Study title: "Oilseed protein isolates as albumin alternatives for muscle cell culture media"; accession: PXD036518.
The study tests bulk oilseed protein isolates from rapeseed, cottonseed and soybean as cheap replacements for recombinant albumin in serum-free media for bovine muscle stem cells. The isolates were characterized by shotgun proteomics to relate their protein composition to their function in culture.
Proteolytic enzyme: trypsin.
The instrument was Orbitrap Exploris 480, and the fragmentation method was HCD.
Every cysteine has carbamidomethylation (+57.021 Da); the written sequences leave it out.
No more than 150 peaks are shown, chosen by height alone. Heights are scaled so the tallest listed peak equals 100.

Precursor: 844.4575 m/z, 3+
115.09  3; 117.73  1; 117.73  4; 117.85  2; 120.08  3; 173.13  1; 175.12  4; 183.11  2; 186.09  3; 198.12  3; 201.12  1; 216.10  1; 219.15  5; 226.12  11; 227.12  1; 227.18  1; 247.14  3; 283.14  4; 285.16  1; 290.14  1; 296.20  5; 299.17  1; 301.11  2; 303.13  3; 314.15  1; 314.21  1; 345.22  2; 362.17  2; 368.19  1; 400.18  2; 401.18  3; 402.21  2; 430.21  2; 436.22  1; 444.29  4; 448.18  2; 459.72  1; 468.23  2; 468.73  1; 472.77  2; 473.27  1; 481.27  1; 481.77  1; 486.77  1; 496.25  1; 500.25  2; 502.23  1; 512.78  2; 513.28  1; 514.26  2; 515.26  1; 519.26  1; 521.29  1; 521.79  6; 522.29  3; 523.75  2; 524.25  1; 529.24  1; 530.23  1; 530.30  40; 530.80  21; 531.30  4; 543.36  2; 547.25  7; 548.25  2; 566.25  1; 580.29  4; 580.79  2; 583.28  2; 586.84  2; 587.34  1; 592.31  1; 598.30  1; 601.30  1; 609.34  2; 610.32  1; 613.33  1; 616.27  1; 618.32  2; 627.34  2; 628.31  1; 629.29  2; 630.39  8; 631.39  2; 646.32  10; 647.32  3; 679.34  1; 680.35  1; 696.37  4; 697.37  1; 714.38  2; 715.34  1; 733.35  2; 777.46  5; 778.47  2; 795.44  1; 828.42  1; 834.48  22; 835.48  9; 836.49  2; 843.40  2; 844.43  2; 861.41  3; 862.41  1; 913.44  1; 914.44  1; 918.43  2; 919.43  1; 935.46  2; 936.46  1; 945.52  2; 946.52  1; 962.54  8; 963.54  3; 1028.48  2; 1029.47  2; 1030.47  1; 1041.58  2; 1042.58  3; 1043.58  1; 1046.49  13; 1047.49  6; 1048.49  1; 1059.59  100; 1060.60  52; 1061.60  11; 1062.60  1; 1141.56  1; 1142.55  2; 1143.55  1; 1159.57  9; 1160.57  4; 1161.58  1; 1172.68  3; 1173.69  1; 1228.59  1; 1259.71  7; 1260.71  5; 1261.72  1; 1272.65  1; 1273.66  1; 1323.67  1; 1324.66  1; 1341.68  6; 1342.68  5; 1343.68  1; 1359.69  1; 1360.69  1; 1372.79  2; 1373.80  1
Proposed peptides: {"VFDGQVSQGQLLSIPQGFSVVK(ac)R": 0.90}
Chemical formula: C114H183N31O34
Monoisotopic mass: 2530.3544 Da
Bonds covered: 20 of 22
Observed mass: 2530.351 Da
Stretches of unproven order: V1-F2, G4-Q5
Fragment matches:
120.08	Imm-F
173.13	LS-CO internal
175.12	y1
183.11	LS-H2O internal
186.09	GQ internal
198.12	PQ-CO internal
201.12	LS internal
216.10	SQ internal
219.15	a2
226.12	PQ internal
227.12	PQ internal isotope
227.18	LL internal
247.14	b2
283.14	PQG internal
285.16	GQV internal
296.20	LLS-H2O internal
299.17	GQL internal
301.11	DGQ internal
314.15	QGQ internal
314.21	LLS internal
345.22	y2
362.17	b3
400.18	DGQV internal
401.18	b4-H2O
430.21	PQGF internal
444.29	y3
448.18	FDGQ internal
472.77	y8-H2O++
473.27	y8-H2O++ isotope
481.77	y8++
519.26	a5
521.29	y9-H2O++
521.79	y9-NH3++
522.29	y9-NH3++ isotope
529.24	b5-H2O
530.23	b5-NH3
530.30	y9++
530.80	y9++ isotope
531.30	y9++ 2nd isotope
543.36	y4
547.25	b5
548.25	b5 isotope
586.84	y10++
587.34	y10++ isotope
618.32	a6
628.31	b6-H2O
629.29	b6-NH3
630.39	y5
631.39	y5 isotope
646.32	b6
647.32	b6 isotope
715.34	b7-H2O
733.35	b7
777.46	y6
778.47	y6 isotope
834.48	y7
835.48	y7 isotope
836.49	y7 2nd isotope
861.41	b8
862.41	b8 isotope
918.43	b9
919.43	b9 isotope
945.52	y8-NH3
946.52	y8-NH3 isotope
962.54	y8
963.54	y8 isotope
1028.48	b10-H2O
1029.47	b10-NH3
1030.47	b10-NH3 isotope
1041.58	y9-H2O
1042.58	y9-NH3
1043.58	y9-NH3 isotope
1046.49	b10
1047.49	b10 isotope
1048.49	b10 2nd isotope
1059.59	y9
1060.60	y9 isotope
1061.60	y9 2nd isotope
1062.60	y9 3rd isotope
1141.56	b11-H2O
1142.55	b11-NH3
1143.55	b11-NH3 isotope
1159.57	b11
1160.57	b11 isotope
1161.58	b11 2nd isotope
1172.68	y10
1259.71	y11
1260.71	y11 isotope
1261.72	y11 2nd isotope
1272.65	b12
1273.66	b12 isotope
1341.68	b13-H2O
1342.68	b13-H2O isotope
1343.68	b13-H2O 2nd isotope
1359.69	b13
1360.69	b13 isotope
1372.79	y12
1373.80	y12 isotope